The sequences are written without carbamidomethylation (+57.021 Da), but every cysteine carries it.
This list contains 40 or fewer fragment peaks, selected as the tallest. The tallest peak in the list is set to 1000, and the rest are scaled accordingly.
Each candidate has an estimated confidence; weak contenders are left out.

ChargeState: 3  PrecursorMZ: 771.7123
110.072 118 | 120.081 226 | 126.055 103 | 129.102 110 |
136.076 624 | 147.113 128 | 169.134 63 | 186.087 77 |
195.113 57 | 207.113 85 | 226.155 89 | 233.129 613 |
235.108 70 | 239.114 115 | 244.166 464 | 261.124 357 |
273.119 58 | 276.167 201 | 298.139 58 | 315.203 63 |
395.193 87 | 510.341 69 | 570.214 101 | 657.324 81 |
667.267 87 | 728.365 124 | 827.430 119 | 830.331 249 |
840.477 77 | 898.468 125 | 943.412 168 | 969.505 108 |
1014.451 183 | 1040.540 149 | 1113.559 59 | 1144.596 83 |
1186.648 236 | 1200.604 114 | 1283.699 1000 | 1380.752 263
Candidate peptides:
1) THSDEPYLAVSDSAGCIHILK - 99%
Modifications: only the fixed ones | Elemental formula: C100H157N27O34S | Theoretical neutral mass: 2312.1107 Da | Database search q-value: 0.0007 | Precursor neutral mass: 2312.115 Da | Residues whose order the peaks leave open: T1-H2, S3-E5, S11-A14, G15-I17, H18-L20
Peak identities: {"136.076": "immonium Y", "830.331": "b7", "1014.451": "b9", "943.412": "b8", "147.113": "y1", "110.072": "immonium H", "239.114": "b2", "1200.604": "y11", "129.102": "y1-H2O", "570.214": "b5", "667.267": "b6", "840.477": "y7", "510.341": "y4"}

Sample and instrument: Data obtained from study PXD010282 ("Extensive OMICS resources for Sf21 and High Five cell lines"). Organisms in this study: Spodoptera frugiperda and Trichoplusia ni. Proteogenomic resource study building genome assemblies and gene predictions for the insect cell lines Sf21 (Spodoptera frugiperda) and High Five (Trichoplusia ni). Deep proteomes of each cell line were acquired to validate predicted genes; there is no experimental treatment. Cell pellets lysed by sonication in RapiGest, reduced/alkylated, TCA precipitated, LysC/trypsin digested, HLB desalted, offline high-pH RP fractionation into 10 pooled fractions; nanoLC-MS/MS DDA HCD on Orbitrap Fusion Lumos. Conditions of this sample: strain: Sf21; material: cells; extract: tryptic peptides, high pH reversed-phase prefractionated; method: MaxQuant Andromeda peak list, HCD FTMS. enzyme=trypsin. The software merged each recognised isotope cluster into one peak at charge 1.